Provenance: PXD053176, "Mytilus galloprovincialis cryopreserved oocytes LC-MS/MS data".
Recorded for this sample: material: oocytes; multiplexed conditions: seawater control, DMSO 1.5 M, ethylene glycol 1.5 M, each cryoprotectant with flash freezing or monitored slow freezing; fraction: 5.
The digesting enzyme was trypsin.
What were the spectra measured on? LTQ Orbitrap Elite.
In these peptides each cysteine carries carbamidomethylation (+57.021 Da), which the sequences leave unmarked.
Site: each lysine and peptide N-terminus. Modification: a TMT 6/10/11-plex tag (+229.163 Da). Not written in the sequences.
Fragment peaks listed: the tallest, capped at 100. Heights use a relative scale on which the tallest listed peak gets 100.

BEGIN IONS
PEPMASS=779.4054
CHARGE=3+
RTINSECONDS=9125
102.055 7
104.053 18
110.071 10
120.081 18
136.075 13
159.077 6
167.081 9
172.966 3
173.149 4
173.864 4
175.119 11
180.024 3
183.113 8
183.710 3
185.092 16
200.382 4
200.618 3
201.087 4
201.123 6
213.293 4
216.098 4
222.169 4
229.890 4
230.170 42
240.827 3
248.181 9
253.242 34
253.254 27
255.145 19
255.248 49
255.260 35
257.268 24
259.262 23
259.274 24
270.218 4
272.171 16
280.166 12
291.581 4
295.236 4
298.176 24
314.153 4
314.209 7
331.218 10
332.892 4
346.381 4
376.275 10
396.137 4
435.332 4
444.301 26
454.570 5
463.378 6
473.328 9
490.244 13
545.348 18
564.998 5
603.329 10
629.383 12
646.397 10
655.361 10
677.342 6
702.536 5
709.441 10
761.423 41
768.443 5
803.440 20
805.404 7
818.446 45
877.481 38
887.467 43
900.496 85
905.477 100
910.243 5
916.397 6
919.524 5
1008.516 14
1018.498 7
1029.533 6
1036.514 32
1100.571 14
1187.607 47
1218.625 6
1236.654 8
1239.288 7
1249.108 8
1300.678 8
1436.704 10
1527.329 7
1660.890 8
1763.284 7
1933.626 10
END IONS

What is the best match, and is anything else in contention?
TLTTN[+0.9840]GSMISAEPSLISMPR
Certainty: 0.99

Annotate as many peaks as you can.
mz,ion
102.06,immonium E
104.05,immonium M
159.08,SA internal
167.08,PS-H2O internal
175.12,y1
183.11,IS-H2O internal
185.09,PS internal
201.09,AE internal
201.12,IS internal
230.17,cleaved tag
255.15,y2-NH3
272.17,y2
280.17,PSL-H2O internal
298.18,PSL internal
314.21,SLI internal
331.22,b1
444.30,b2
490.24,y4
545.35,b3
603.33,y5
646.40,b4
761.42,b5
803.44,y7
818.45,b6
877.48,a7
887.47,b7-H2O
900.50,y8
905.48,b7
1008.52,a8
1018.50,b8-H2O
1029.53,y9
1036.51,b8
1100.57,y10
1187.61,y11
1218.63,b10-H2O
1436.70,b12

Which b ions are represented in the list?
b1, b2, b3, b4, b5, b6, b7, b8 and b12.